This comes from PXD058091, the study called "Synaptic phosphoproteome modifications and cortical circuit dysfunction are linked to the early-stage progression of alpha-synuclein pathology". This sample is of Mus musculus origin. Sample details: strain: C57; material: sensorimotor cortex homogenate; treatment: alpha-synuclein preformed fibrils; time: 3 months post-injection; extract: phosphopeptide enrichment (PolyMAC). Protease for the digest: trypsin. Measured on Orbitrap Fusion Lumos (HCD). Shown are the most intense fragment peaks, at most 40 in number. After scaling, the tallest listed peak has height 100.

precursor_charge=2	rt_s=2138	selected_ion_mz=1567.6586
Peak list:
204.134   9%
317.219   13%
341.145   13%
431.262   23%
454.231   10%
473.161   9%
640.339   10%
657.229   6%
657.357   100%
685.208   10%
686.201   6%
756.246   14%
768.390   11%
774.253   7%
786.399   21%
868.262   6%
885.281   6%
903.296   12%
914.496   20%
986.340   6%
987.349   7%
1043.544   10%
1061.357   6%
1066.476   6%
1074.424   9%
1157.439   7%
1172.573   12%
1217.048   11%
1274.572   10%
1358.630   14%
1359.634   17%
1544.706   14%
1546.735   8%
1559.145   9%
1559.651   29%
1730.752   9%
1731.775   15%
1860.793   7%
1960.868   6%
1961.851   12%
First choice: GGQDDDDAETGLTEGEGEGEEEKEPENLGK
Match probability: 0.99
PTMs: none | Calculated mass: 3133.2967 Da | Mass error: +1.9 ppm | Explained intensity: 79% | Bonds covered: 16 of 29 | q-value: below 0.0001
Ions assigned: y6 (657.357), parent-NH3++ isotope (1559.651), y4 (431.262), y7 (786.399), y8 (914.496), y12 isotope (1359.634), b8-H2O (756.246), y14 (1544.706), y12 (1358.630), internal PEN (341.145), y3 (317.219), y10 (1172.573), b9 (903.296), y7-H2O (768.390), b7-H2O (685.208), y9 (1043.544), internal PENL (454.231), y16 (1730.752), parent-NH3++ (1559.145), b5 (473.161), y2 (204.134), b8 (774.253), b10-H2O isotope (987.349), y18 (1960.868), b10-H2O (986.340), b9-H2O (885.281), b11 (1061.357)